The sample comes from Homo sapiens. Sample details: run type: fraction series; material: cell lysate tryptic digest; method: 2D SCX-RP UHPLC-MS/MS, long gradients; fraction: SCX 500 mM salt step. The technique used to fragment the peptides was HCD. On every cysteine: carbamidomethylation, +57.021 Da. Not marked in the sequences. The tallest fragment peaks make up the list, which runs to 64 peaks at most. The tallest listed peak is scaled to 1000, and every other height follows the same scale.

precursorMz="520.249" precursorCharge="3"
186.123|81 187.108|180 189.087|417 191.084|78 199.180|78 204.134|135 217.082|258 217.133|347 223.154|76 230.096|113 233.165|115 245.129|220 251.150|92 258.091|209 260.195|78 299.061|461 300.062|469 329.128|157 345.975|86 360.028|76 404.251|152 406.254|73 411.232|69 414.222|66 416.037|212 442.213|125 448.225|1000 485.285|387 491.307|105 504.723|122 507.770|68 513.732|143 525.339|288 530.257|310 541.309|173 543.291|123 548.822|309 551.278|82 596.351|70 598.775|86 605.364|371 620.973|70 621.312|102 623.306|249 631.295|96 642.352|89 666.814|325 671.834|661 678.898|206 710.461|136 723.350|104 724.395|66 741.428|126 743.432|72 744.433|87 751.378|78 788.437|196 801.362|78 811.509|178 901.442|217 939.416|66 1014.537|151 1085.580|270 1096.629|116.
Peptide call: SEPCALCSLHSIGK
How sure: high
Molecular formula: C64H107N19O22S2 | Calculated monoisotopic mass: 1557.7279 Da | Share of listed intensity explained: 37% | Observed mass: 1557.725 Da | Stretches of unproven order: S1-E2, L6-C7, S8-L9, S11-I12, G13-K14
Fragment annotation: 186.12 y2-H2O, 187.11 y2-NH3, 189.09 a2, 204.13 y2, 217.08 b2, 329.13 int(PCA), 404.25 y4, 442.21 int(PCAL), 448.23 y12(3+), 507.77 y9(2+), 541.31 y5, 543.29 y10(2+), 623.31 y11(2+), 671.83 y12(2+), 724.40 y7-NH3, 741.43 y7, 1014.54 y9, 1085.58 y10